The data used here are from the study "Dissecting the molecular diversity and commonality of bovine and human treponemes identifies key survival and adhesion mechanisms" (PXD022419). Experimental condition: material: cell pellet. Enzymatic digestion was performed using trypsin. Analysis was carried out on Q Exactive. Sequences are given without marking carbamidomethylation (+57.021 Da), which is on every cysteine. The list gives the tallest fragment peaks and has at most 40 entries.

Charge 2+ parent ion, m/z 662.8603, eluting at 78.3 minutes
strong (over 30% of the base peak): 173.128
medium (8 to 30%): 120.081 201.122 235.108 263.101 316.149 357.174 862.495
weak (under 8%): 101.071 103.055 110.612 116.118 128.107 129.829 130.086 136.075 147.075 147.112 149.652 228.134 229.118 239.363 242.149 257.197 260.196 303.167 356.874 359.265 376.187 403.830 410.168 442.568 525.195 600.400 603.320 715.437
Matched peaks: 147.11 -> y(1), 260.20 -> y(2), 359.27 -> y(3), 600.40 -> y(5), 715.44 -> y(6), 862.50 -> y(7), 201.12 -> b(2), 316.15 -> b(3), 130.09 -> y(1)-NH3, 173.13 -> a(2), 228.13 -> int(QV), 229.12 -> int(LD), 235.11 -> int(DF-CO), 242.15 -> int(IQ), 263.10 -> int(DF), 357.17 -> int(DIQ), 376.19 -> int(LDF), 410.17 -> int(DFF), 525.20 -> int(DFFD), 101.07 -> Imm-Q, 120.08 -> Imm-F
Rank 1: SLDFFDIQVLK 99%
Mods: none
Molecular formula: C63H97N13O18
Precursor mass error: -1.1 ppm
Explained intensity: 88%
Protein match: DUF4912 domain-containing protein (HMPREF9195_01915, A0AA87NPT0)
Location: 149-159
Observed mass: 1323.706 Da